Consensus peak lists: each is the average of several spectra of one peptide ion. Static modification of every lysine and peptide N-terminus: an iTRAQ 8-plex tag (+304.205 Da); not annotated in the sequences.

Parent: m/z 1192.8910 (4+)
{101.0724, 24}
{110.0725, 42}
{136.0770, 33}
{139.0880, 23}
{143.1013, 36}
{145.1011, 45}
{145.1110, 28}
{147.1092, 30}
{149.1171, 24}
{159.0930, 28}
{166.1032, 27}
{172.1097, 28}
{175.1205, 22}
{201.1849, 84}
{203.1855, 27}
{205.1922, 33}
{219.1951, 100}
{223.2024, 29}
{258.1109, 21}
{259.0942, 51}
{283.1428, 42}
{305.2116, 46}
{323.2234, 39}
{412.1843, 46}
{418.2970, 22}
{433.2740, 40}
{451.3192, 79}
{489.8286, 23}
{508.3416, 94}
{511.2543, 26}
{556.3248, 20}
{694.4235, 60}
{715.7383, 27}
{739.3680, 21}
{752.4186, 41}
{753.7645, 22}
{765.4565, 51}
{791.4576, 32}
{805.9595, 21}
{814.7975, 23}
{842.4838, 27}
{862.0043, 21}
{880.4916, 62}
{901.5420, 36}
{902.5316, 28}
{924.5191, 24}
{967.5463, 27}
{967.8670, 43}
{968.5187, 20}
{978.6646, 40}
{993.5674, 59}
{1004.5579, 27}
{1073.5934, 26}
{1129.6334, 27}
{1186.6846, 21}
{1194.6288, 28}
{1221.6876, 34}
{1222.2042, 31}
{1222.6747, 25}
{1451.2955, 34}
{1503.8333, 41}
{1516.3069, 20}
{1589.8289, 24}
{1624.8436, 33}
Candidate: QIKPEQYNIVGEHLLATLDEMFSPGQEVLDAWGK [99%]
Mods: only the fixed ones
Monoisotopic mass: 4767.5350 Da
Share of listed intensity explained: 57%
Bonds covered: 19 of 33
Species: Escherichia coli
Order not shown by the fragments: I2-K3, P4-I9, V10-E12, L15-A16, T17-D19, P24-Q26, E27-V28
Fragment ions:
y1: 451.3192
y2: 508.3416
y3: 694.4235
y4: 765.4565
y5: 880.4916
y6: 993.5674
y8: 1221.6876
y11: 1503.8333
y11^2: 752.4186
b1: 433.2740
b3: 978.6646
b3^2: 489.8286
b9^2: 862.0043
b12^2: 1004.5579
b13^3: 715.7383
b14^2: 1129.6334
b16^3: 814.7975
b19^3: 924.5191
b20^3: 967.5463
b21^2: 1516.3069
b22^2: 1589.8289
b10-H2O^2: 902.5316
b23-NH3^2: 1624.8436
int(EQ): 258.1109
int(PGQ): 283.1428
int(PGQE): 412.1843
int(PGQEV): 511.2543
Q immonium: 101.0724
H immonium: 110.0725
Y immonium: 136.0770
W immonium: 159.0930
whole tag: 305.2116
b20^3 13C: 967.8670
y8 13C: 1222.6747

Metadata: The sample originates from Escherichia coli. The data were collected using HCD fragmentation.